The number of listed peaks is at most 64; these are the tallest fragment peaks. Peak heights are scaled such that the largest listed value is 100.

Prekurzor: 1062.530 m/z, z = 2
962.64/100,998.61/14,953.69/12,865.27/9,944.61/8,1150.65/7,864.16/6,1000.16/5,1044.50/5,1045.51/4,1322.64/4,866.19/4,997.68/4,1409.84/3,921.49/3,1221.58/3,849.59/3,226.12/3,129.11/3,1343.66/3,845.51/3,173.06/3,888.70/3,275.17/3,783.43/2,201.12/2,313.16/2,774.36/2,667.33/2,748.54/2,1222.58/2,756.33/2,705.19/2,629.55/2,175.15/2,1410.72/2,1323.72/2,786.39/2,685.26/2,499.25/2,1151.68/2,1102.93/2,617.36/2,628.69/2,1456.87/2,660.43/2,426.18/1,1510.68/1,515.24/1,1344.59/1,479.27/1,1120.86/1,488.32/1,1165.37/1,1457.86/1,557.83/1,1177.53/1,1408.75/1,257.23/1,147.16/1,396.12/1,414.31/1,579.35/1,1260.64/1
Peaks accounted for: y1+ +K = 147.16, y2+ +K = 275.17, y4+ +NV = 488.32, y5+ +E = 617.36, y6+ +M = 748.54, y7+ +T = 849.59, y10+ +ATE = 1150.65, y11+ +A = 1221.58, y12+ +T = 1322.64, y13+ +S = 1409.84, y14++ +T = 756.33, y19++ = 962.64, b2+ +TV = 201.12, b12+ = 1045.51, y1-H2O+ = 129.11, y19-H2O++ = 953.69, a2+ = 173.06, a9+ = 774.36, y10+ M+1 = 1151.68, y11+ M+1 = 1222.58, y12+ M+1 = 1323.72, y13+ M+1 = 1410.72
Interpretation: TVPGASTTSTAATETMENVKK
Certainty: 0.99
Monoisotopic mass: 2123.0416 Da
Cleavages seen: 13 of 20
Organism: Mus musculus
Precursor neutral mass: 2123.045 Da
Order not shown by the fragments: T1-V2, P3-T7, T13-E14, N18-V19

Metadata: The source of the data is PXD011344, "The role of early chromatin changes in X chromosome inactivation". The specimen is from Mus musculus. Enzyme: trypsin. The instrument was Orbitrap Fusion, and the fragmentation method was HCD. Low-resolution MS/MS; allow 0.5 m/z on fragment masses.